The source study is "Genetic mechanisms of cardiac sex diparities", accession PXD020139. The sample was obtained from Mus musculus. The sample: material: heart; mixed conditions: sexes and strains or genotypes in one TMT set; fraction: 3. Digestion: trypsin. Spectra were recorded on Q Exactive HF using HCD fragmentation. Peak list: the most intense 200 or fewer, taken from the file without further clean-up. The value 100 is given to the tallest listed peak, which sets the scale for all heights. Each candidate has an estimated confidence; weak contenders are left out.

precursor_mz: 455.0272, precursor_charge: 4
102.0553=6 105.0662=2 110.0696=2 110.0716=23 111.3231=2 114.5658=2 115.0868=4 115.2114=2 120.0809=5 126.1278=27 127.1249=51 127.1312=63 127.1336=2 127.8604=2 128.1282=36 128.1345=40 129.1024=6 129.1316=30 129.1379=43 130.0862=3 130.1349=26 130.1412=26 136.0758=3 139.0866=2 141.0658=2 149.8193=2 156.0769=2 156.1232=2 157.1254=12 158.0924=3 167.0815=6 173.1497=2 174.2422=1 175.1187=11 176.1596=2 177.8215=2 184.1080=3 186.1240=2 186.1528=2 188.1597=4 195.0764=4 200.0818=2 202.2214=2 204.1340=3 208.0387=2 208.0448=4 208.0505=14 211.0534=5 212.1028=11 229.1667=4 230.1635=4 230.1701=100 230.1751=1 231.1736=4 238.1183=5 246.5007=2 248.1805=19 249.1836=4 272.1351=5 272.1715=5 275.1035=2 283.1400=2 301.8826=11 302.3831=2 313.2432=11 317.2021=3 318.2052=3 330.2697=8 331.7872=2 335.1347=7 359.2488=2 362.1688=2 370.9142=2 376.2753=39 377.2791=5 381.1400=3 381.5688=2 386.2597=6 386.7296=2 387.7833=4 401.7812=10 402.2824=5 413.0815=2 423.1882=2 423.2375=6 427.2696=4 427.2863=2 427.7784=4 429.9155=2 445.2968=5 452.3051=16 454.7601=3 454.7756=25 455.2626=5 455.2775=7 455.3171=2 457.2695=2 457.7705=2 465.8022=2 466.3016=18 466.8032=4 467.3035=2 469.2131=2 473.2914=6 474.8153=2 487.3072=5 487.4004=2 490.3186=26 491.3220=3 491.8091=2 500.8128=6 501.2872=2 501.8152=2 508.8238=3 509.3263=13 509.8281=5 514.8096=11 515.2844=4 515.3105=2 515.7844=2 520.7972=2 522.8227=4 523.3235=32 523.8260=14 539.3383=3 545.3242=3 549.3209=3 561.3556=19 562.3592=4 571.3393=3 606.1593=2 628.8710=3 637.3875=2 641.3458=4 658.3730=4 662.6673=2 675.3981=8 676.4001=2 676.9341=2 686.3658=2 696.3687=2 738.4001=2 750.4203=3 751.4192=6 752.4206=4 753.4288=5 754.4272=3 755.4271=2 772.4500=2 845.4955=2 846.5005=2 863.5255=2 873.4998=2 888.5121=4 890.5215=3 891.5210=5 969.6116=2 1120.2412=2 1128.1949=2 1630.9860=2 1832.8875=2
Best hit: SK[+229.1629]K[+229.1629]ENPNANK[+229.1629] (prob. 0.99)
Formula: C70[13C]12H140N19[15N]3O23
Theoretical neutral mass: 1816.0775 Da
Share of listed intensity explained: 58%
Cleavages seen: 8 of 9
Protein match: Myosin-6 (Myh6, Q02566)
Protein's organism: Mus musculus
Observed mass: 1816.080 Da
Stretches of unproven order: S1-K2
Peak annotations:
| m/z | ion |
|---|---|
| 102.0553 | imm(E) |
| 126.1278 | tag reporter |
| 127.1249 | tag reporter |
| 127.1312 | tag reporter |
| 127.1336 | tag reporter |
| 128.1282 | tag reporter |
| 128.1345 | tag reporter |
| 129.1316 | tag reporter |
| 129.1379 | tag reporter |
| 130.1349 | tag reporter |
| 130.1412 | tag reporter |
| 230.1701 | whole tag |
| 231.1736 | whole tag isotope |
| 283.1400 | int(PNA) |
| 359.2488 | y1-NH3 |
| 376.2753 | y1 |
| 377.2791 | y1 isotope |
| 381.5688 | b6(3+) |
| 386.7296 | y5(2+) |
| 401.7812 | b3(2+) |
| 402.2824 | b3(2+) isotope |
| 427.2863 | b2-H2O |
| 445.2968 | b2 |
| 466.3016 | b4(2+) |
| 466.8032 | b4(2+) isotope |
| 467.3035 | b4(2+) 2nd isotope |
| 473.2914 | y2-NH3 |
| 490.3186 | y2 |
| 491.3220 | y2 isotope |
| 514.8096 | b5-NH3(2+) |
| 515.3105 | b5-NH3(2+) isotope |
| 523.3235 | b5(2+) |
| 523.8260 | b5(2+) isotope |
| 561.3556 | y3 |
| 562.3592 | y3 isotope |
| 628.8710 | b7(2+) |
| 658.3730 | y4-NH3 |
| 675.3981 | y4 |
| 676.4001 | y4 isotope |
| 772.4500 | y5 |